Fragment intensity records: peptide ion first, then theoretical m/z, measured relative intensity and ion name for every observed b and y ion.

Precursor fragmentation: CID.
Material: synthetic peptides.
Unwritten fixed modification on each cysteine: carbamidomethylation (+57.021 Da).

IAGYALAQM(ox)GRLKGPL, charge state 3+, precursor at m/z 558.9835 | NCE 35
1) mz: 185.128; abundance: 6; assignment: b2
2) mz: 229.155; abundance: 1; assignment: y2
3) mz: 242.150; abundance: 3; assignment: b3
4) mz: 264.181; abundance: 1; assignment: y5 2+
5) mz: 286.176; abundance: 1; assignment: y3
6) mz: 342.232; abundance: 1; assignment: y6 2+
7) mz: 370.742; abundance: 1; assignment: y7 2+
8) mz: 405.213; abundance: 4; assignment: b4
9) mz: 414.271; abundance: 1; assignment: y4
10) mz: 444.260; abundance: 2; assignment: y8 2+
11) mz: 476.250; abundance: 5; assignment: b5
12) mz: 508.289; abundance: 6; assignment: y9 2+
13) mz: 527.355; abundance: 1; assignment: y5
14) mz: 543.808; abundance: 17; assignment: y10 2+
15) mz: 574.798; abundance: 1; assignment: b11 2+
16) mz: 589.334; abundance: 3; assignment: b6
17) mz: 600.350; abundance: 19; assignment: y11 2+
18) mz: 631.340; abundance: 1; assignment: b12 2+
19) mz: 635.869; abundance: 29; assignment: y12 2+
20) mz: 660.372; abundance: 1; assignment: b7
21) mz: 683.456; abundance: 1; assignment: y6
22) mz: 695.387; abundance: 1; assignment: b13 2+
23) mz: 717.400; abundance: 11; assignment: y13 2+
24) mz: 723.898; abundance: 1; assignment: b14 2+
25) mz: 745.911; abundance: 100; assignment: y14 2+
26) mz: 772.424; abundance: 1; assignment: b15 2+
27) mz: 781.430; abundance: 47; assignment: y15 2+
28) mz: 788.430; abundance: 1; assignment: b8
29) mz: 887.513; abundance: 1; assignment: y8
30) mz: 935.466; abundance: 1; assignment: b9
31) mz: 1015.572; abundance: 1; assignment: y9
32) mz: 1086.609; abundance: 1; assignment: y10
33) mz: 1148.588; abundance: 1; assignment: b11
34) mz: 1261.672; abundance: 1; assignment: b12

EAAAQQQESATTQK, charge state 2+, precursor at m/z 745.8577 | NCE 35
1) mz: 272.124; abundance: 6; assignment: b3
2) mz: 275.171; abundance: 7; assignment: y2
3) mz: 343.161; abundance: 7; assignment: b4
4) mz: 376.219; abundance: 39; assignment: y3
5) mz: 382.693; abundance: 2; assignment: y7 2+
6) mz: 446.722; abundance: 1; assignment: y8 2+
7) mz: 471.220; abundance: 12; assignment: b5
8) mz: 477.267; abundance: 61; assignment: y4
9) mz: 548.304; abundance: 34; assignment: y5
10) mz: 599.278; abundance: 13; assignment: b6
11) mz: 610.299; abundance: 51; assignment: y11 2+
12) mz: 635.336; abundance: 79; assignment: y6
13) mz: 645.818; abundance: 67; assignment: y12 2+
14) mz: 681.336; abundance: 3; assignment: y13 2+
15) mz: 764.378; abundance: 66; assignment: y7
16) mz: 856.380; abundance: 20; assignment: b8
17) mz: 892.437; abundance: 82; assignment: y8
18) mz: 943.412; abundance: 8; assignment: b9
19) mz: 1014.449; abundance: 18; assignment: b10
20) mz: 1020.496; abundance: 100; assignment: y9
21) mz: 1115.496; abundance: 15; assignment: b11
22) mz: 1148.554; abundance: 43; assignment: y10
23) mz: 1216.544; abundance: 4; assignment: b12
24) mz: 1219.591; abundance: 20; assignment: y11
25) mz: 1290.628; abundance: 4; assignment: y12
26) mz: 1344.603; abundance: 7; assignment: b13

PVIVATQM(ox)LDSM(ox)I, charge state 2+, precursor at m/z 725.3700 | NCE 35
1) mz: 279.137; abundance: 12; assignment: y2
2) mz: 310.213; abundance: 48; assignment: b3
3) mz: 366.169; abundance: 23; assignment: y3
4) mz: 409.281; abundance: 64; assignment: b4
5) mz: 480.318; abundance: 55; assignment: b5
6) mz: 481.196; abundance: 39; assignment: y4
7) mz: 581.366; abundance: 56; assignment: b6
8) mz: 594.280; abundance: 78; assignment: y5
9) mz: 709.424; abundance: 51; assignment: b7
10) mz: 741.316; abundance: 48; assignment: y6
11) mz: 856.460; abundance: 37; assignment: b8
12) mz: 869.374; abundance: 46; assignment: y7
13) mz: 969.544; abundance: 60; assignment: b9
14) mz: 970.422; abundance: 100; assignment: y8
15) mz: 1041.459; abundance: 90; assignment: y9
16) mz: 1084.571; abundance: 68; assignment: b10
17) mz: 1140.527; abundance: 39; assignment: y10
18) mz: 1171.603; abundance: 26; assignment: b11
19) mz: 1253.612; abundance: 1; assignment: y11
20) mz: 1318.638; abundance: 11; assignment: b12

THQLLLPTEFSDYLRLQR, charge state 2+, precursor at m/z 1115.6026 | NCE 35
1) mz: 367.172; abundance: 7; assignment: b3
2) mz: 416.262; abundance: 4; assignment: y3
3) mz: 480.257; abundance: 12; assignment: b4
4) mz: 517.287; abundance: 1; assignment: b9 2+
5) mz: 572.363; abundance: 1; assignment: y4
6) mz: 590.822; abundance: 1; assignment: b10 2+
7) mz: 593.341; abundance: 23; assignment: b5
8) mz: 599.322; abundance: 1; assignment: y9 2+
9) mz: 634.338; abundance: 2; assignment: b11 2+
10) mz: 685.447; abundance: 2; assignment: y5
11) mz: 706.425; abundance: 42; assignment: b6
12) mz: 714.367; abundance: 1; assignment: y11 2+
13) mz: 773.383; abundance: 1; assignment: b13 2+
14) mz: 803.477; abundance: 3; assignment: b7
15) mz: 819.436; abundance: 8; assignment: y13 2+
16) mz: 848.510; abundance: 100; assignment: y6
17) mz: 875.978; abundance: 5; assignment: y14 2+
18) mz: 904.525; abundance: 2; assignment: b8
19) mz: 907.975; abundance: 1; assignment: b15 2+
20) mz: 932.520; abundance: 13; assignment: y15 2+
21) mz: 963.537; abundance: 5; assignment: y7
22) mz: 964.517; abundance: 2; assignment: b16 2+
23) mz: 996.549; abundance: 7; assignment: y16 2+
24) mz: 1033.568; abundance: 12; assignment: b9
25) mz: 1050.569; abundance: 4; assignment: y8
26) mz: 1065.079; abundance: 4; assignment: y17 2+
27) mz: 1180.636; abundance: 8; assignment: b10
28) mz: 1197.637; abundance: 20; assignment: y9
29) mz: 1267.668; abundance: 2; assignment: b11
30) mz: 1326.680; abundance: 1; assignment: y10
31) mz: 1382.695; abundance: 40; assignment: b12
32) mz: 1427.728; abundance: 3; assignment: y11
33) mz: 1524.781; abundance: 36; assignment: y12
34) mz: 1545.758; abundance: 1; assignment: b13
35) mz: 1637.865; abundance: 8; assignment: y13
36) mz: 1658.842; abundance: 2; assignment: b14
37) mz: 1750.949; abundance: 4; assignment: y14
38) mz: 1814.944; abundance: 4; assignment: b15
39) mz: 1864.033; abundance: 1; assignment: y15
40) mz: 1928.028; abundance: 1; assignment: b16

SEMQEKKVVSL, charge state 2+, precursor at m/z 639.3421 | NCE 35
1) mz: 217.082; abundance: 14; assignment: b2
2) mz: 219.134; abundance: 13; assignment: y2
3) mz: 273.186; abundance: 1; assignment: y5 2+
4) mz: 318.202; abundance: 4; assignment: y3
5) mz: 337.234; abundance: 1; assignment: y6 2+
6) mz: 348.122; abundance: 6; assignment: b3
7) mz: 401.755; abundance: 1; assignment: y7 2+
8) mz: 417.271; abundance: 2; assignment: y4
9) mz: 431.210; abundance: 2; assignment: b7 2+
10) mz: 465.785; abundance: 12; assignment: y8 2+
11) mz: 476.181; abundance: 5; assignment: b4
12) mz: 480.745; abundance: 14; assignment: b8 2+
13) mz: 530.279; abundance: 64; assignment: b9 2+
14) mz: 531.305; abundance: 100; assignment: y9 2+
15) mz: 545.366; abundance: 13; assignment: y5
16) mz: 573.795; abundance: 21; assignment: b10 2+
17) mz: 595.826; abundance: 5; assignment: y10 2+
18) mz: 605.224; abundance: 13; assignment: b5
19) mz: 673.461; abundance: 21; assignment: y6
20) mz: 733.319; abundance: 4; assignment: b6
21) mz: 802.503; abundance: 17; assignment: y7
22) mz: 861.413; abundance: 13; assignment: b7
23) mz: 930.562; abundance: 13; assignment: y8
24) mz: 960.482; abundance: 28; assignment: b8
25) mz: 1059.550; abundance: 27; assignment: b9
26) mz: 1061.602; abundance: 5; assignment: y9
27) mz: 1146.582; abundance: 1; assignment: b10

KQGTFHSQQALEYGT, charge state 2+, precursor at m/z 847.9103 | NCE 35
1) mz: 257.161; abundance: 1; assignment: b2
2) mz: 314.182; abundance: 3; assignment: b3
3) mz: 340.150; abundance: 2; assignment: y3
4) mz: 393.698; abundance: 1; assignment: b7 2+
5) mz: 415.230; abundance: 2; assignment: b4
6) mz: 469.193; abundance: 4; assignment: y4
7) mz: 521.757; abundance: 1; assignment: b9 2+
8) mz: 557.275; abundance: 7; assignment: b10 2+
9) mz: 562.298; abundance: 5; assignment: b5
10) mz: 567.265; abundance: 2; assignment: y10 2+
11) mz: 582.277; abundance: 3; assignment: y5
12) mz: 613.817; abundance: 14; assignment: b11 2+
13) mz: 653.314; abundance: 2; assignment: y6
14) mz: 678.339; abundance: 52; assignment: b12 2+
15) mz: 691.323; abundance: 2; assignment: y12 2+
16) mz: 699.357; abundance: 15; assignment: b6
17) mz: 719.833; abundance: 2; assignment: y13 2+
18) mz: 759.870; abundance: 100; assignment: b13 2+
19) mz: 781.373; abundance: 5; assignment: y7
20) mz: 786.389; abundance: 10; assignment: b7
21) mz: 788.381; abundance: 60; assignment: b14 2+
22) mz: 909.431; abundance: 1; assignment: y8
23) mz: 914.448; abundance: 9; assignment: b8
24) mz: 996.463; abundance: 3; assignment: y9
25) mz: 1042.506; abundance: 13; assignment: b9
26) mz: 1113.544; abundance: 14; assignment: b10
27) mz: 1133.522; abundance: 5; assignment: y10
28) mz: 1226.628; abundance: 26; assignment: b11
29) mz: 1280.591; abundance: 2; assignment: y11
30) mz: 1355.670; abundance: 13; assignment: b12
31) mz: 1381.638; abundance: 1; assignment: y12
32) mz: 1438.660; abundance: 3; assignment: y13
33) mz: 1518.734; abundance: 1; assignment: b13
34) mz: 1566.718; abundance: 1; assignment: y14
35) mz: 1575.755; abundance: 1; assignment: b14

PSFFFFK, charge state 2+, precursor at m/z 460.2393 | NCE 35
1) mz: 147.113; abundance: 5; assignment: y1
2) mz: 185.092; abundance: 19; assignment: b2
3) mz: 294.181; abundance: 8; assignment: y2
4) mz: 332.160; abundance: 6; assignment: b3
5) mz: 368.197; abundance: 1; assignment: y5 2+
6) mz: 441.250; abundance: 14; assignment: y3
7) mz: 479.229; abundance: 4; assignment: b4
8) mz: 588.318; abundance: 27; assignment: y4
9) mz: 626.297; abundance: 6; assignment: b5
10) mz: 735.386; abundance: 100; assignment: y5
11) mz: 773.366; abundance: 11; assignment: b6
12) mz: 822.419; abundance: 86; assignment: y6

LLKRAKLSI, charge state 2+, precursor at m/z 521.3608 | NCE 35
1) mz: 219.134; abundance: 10; assignment: y2
2) mz: 227.175; abundance: 3; assignment: b2
3) mz: 256.189; abundance: 1; assignment: b4 2+
4) mz: 266.179; abundance: 1; assignment: y5 2+
5) mz: 332.218; abundance: 2; assignment: y3
6) mz: 355.755; abundance: 13; assignment: b6 2+
7) mz: 408.277; abundance: 18; assignment: y7 2+
8) mz: 412.297; abundance: 33; assignment: b7 2+
9) mz: 455.813; abundance: 66; assignment: b8 2+
10) mz: 460.313; abundance: 2; assignment: y4
11) mz: 464.819; abundance: 100; assignment: y8 2+
12) mz: 511.371; abundance: 4; assignment: b4
13) mz: 531.350; abundance: 2; assignment: y5
14) mz: 582.409; abundance: 2; assignment: b5
15) mz: 687.451; abundance: 6; assignment: y6
16) mz: 710.504; abundance: 25; assignment: b6
17) mz: 815.546; abundance: 15; assignment: y7
18) mz: 823.588; abundance: 15; assignment: b7
19) mz: 910.620; abundance: 1; assignment: b8
20) mz: 928.630; abundance: 4; assignment: y8

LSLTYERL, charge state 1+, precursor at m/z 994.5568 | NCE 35
1) mz: 288.203; abundance: 2; assignment: y2
2) mz: 314.207; abundance: 1; assignment: b3
3) mz: 415.255; abundance: 1; assignment: b4
4) mz: 417.246; abundance: 1; assignment: y3
5) mz: 578.318; abundance: 1; assignment: b5
6) mz: 580.309; abundance: 1; assignment: y4
7) mz: 681.357; abundance: 2; assignment: y5
8) mz: 707.361; abundance: 1; assignment: b6
9) mz: 794.441; abundance: 2; assignment: y6
10) mz: 863.462; abundance: 22; assignment: b7
11) mz: 881.473; abundance: 100; assignment: y7

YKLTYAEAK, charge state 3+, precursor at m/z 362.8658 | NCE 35
1) mz: 109.579; abundance: 1; assignment: y2 2+
2) mz: 146.586; abundance: 1; assignment: b2 2+
3) mz: 147.113; abundance: 5; assignment: y1
4) mz: 174.100; abundance: 1; assignment: y3 2+
5) mz: 203.128; abundance: 1; assignment: b3 2+
6) mz: 209.618; abundance: 24; assignment: y4 2+
7) mz: 218.150; abundance: 31; assignment: y2
8) mz: 253.652; abundance: 11; assignment: b4 2+
9) mz: 291.150; abundance: 32; assignment: y5 2+
10) mz: 292.166; abundance: 7; assignment: b2
11) mz: 335.184; abundance: 25; assignment: b5 2+
12) mz: 341.674; abundance: 9; assignment: y6 2+
13) mz: 347.193; abundance: 41; assignment: y3
14) mz: 370.703; abundance: 6; assignment: b6 2+
15) mz: 398.216; abundance: 5; assignment: y7 2+
16) mz: 405.250; abundance: 2; assignment: b3
17) mz: 418.230; abundance: 100; assignment: y4
18) mz: 435.224; abundance: 14; assignment: b7 2+
19) mz: 462.263; abundance: 11; assignment: y8 2+
20) mz: 506.297; abundance: 25; assignment: b4
21) mz: 581.293; abundance: 17; assignment: y5
22) mz: 669.361; abundance: 9; assignment: b5
23) mz: 682.341; abundance: 1; assignment: y6
24) mz: 740.398; abundance: 2; assignment: b6
25) mz: 795.425; abundance: 1; assignment: y7
26) mz: 869.440; abundance: 1; assignment: b7
27) mz: 923.520; abundance: 1; assignment: y8

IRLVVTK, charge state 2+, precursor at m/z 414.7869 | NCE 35
1) mz: 147.113; abundance: 21; assignment: y1
2) mz: 223.652; abundance: 1; assignment: y4 2+
3) mz: 241.676; abundance: 1; assignment: b4 2+
4) mz: 248.160; abundance: 28; assignment: y2
5) mz: 270.192; abundance: 6; assignment: b2
6) mz: 280.194; abundance: 1; assignment: y5 2+
7) mz: 291.210; abundance: 1; assignment: b5 2+
8) mz: 341.734; abundance: 8; assignment: b6 2+
9) mz: 347.229; abundance: 10; assignment: y3
10) mz: 358.245; abundance: 4; assignment: y6 2+
11) mz: 383.277; abundance: 4; assignment: b3
12) mz: 446.297; abundance: 2; assignment: y4
13) mz: 482.345; abundance: 28; assignment: b4
14) mz: 559.381; abundance: 11; assignment: y5
15) mz: 581.413; abundance: 100; assignment: b5
16) mz: 682.461; abundance: 76; assignment: b6
17) mz: 715.482; abundance: 1; assignment: y6

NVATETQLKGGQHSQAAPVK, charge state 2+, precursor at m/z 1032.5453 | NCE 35
1) mz: 343.234; abundance: 21; assignment: y3
2) mz: 386.203; abundance: 2; assignment: b4
3) mz: 414.271; abundance: 13; assignment: y4
4) mz: 485.308; abundance: 8; assignment: y5
5) mz: 515.246; abundance: 2; assignment: b5
6) mz: 550.291; abundance: 1; assignment: b11 2+
7) mz: 604.331; abundance: 3; assignment: y12 2+
8) mz: 613.367; abundance: 6; assignment: y6
9) mz: 614.320; abundance: 1; assignment: b12 2+
10) mz: 616.294; abundance: 4; assignment: b6
11) mz: 660.873; abundance: 1; assignment: y13 2+
12) mz: 700.399; abundance: 17; assignment: y7
13) mz: 726.365; abundance: 8; assignment: b14 2+
14) mz: 744.352; abundance: 8; assignment: b7
15) mz: 790.395; abundance: 2; assignment: b15 2+
16) mz: 837.458; abundance: 17; assignment: y8
17) mz: 857.436; abundance: 21; assignment: b8
18) mz: 861.432; abundance: 17; assignment: b17 2+
19) mz: 890.471; abundance: 15; assignment: y17 2+
20) mz: 909.958; abundance: 4; assignment: b18 2+
21) mz: 959.492; abundance: 25; assignment: b19 2+
22) mz: 965.516; abundance: 5; assignment: y9
23) mz: 975.524; abundance: 7; assignment: y19 2+
24) mz: 985.531; abundance: 10; assignment: b9
25) mz: 1022.538; abundance: 15; assignment: y10
26) mz: 1042.553; abundance: 3; assignment: b10
27) mz: 1079.559; abundance: 100; assignment: y11
28) mz: 1099.574; abundance: 5; assignment: b11
29) mz: 1207.654; abundance: 42; assignment: y12
30) mz: 1227.633; abundance: 8; assignment: b12
31) mz: 1320.738; abundance: 24; assignment: y13
32) mz: 1364.692; abundance: 13; assignment: b13
33) mz: 1448.797; abundance: 6; assignment: y14
34) mz: 1451.724; abundance: 4; assignment: b14
35) mz: 1549.844; abundance: 11; assignment: y15
36) mz: 1579.782; abundance: 7; assignment: b15
37) mz: 1650.819; abundance: 10; assignment: b16
38) mz: 1678.887; abundance: 3; assignment: y16
39) mz: 1721.857; abundance: 37; assignment: b17
40) mz: 1779.935; abundance: 2; assignment: y17
41) mz: 1850.972; abundance: 1; assignment: y18

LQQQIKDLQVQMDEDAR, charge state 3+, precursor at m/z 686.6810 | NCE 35
1) mz: 242.150; abundance: 10; assignment: b2
2) mz: 246.156; abundance: 14; assignment: y2
3) mz: 303.130; abundance: 2; assignment: y5 2+
4) mz: 361.183; abundance: 4; assignment: y3
5) mz: 368.650; abundance: 2; assignment: y6 2+
6) mz: 370.208; abundance: 6; assignment: b3
7) mz: 370.227; abundance: 6; assignment: b6 2+
8) mz: 427.740; abundance: 4; assignment: b7 2+
9) mz: 432.679; abundance: 6; assignment: y7 2+
10) mz: 482.214; abundance: 19; assignment: y8 2+
11) mz: 484.282; abundance: 5; assignment: b8 2+
12) mz: 490.226; abundance: 9; assignment: y4
13) mz: 498.267; abundance: 8; assignment: b4
14) mz: 546.243; abundance: 6; assignment: y9 2+
15) mz: 548.311; abundance: 38; assignment: b9 2+
16) mz: 597.846; abundance: 44; assignment: b10 2+
17) mz: 602.785; abundance: 5; assignment: y10 2+
18) mz: 605.253; abundance: 46; assignment: y5
19) mz: 611.351; abundance: 29; assignment: b5
20) mz: 660.298; abundance: 2; assignment: y11 2+
21) mz: 661.875; abundance: 50; assignment: b11 2+
22) mz: 724.346; abundance: 22; assignment: y12 2+
23) mz: 727.395; abundance: 28; assignment: b12 2+
24) mz: 736.293; abundance: 70; assignment: y6
25) mz: 739.446; abundance: 4; assignment: b6
26) mz: 780.888; abundance: 19; assignment: y13 2+
27) mz: 784.909; abundance: 9; assignment: b13 2+
28) mz: 844.917; abundance: 23; assignment: y14 2+
29) mz: 849.430; abundance: 6; assignment: b14 2+
30) mz: 854.473; abundance: 8; assignment: b7
31) mz: 864.352; abundance: 63; assignment: y7
32) mz: 906.943; abundance: 25; assignment: b15 2+
33) mz: 908.947; abundance: 100; assignment: y15 2+
34) mz: 942.462; abundance: 4; assignment: b16 2+
35) mz: 963.420; abundance: 34; assignment: y8
36) mz: 967.557; abundance: 15; assignment: b8
37) mz: 972.976; abundance: 2; assignment: y16 2+
38) mz: 1091.479; abundance: 5; assignment: y9
39) mz: 1095.616; abundance: 20; assignment: b9
40) mz: 1194.684; abundance: 15; assignment: b10
41) mz: 1204.563; abundance: 1; assignment: y10
42) mz: 1319.590; abundance: 1; assignment: y11
43) mz: 1322.743; abundance: 1; assignment: b11
44) mz: 1447.685; abundance: 1; assignment: y12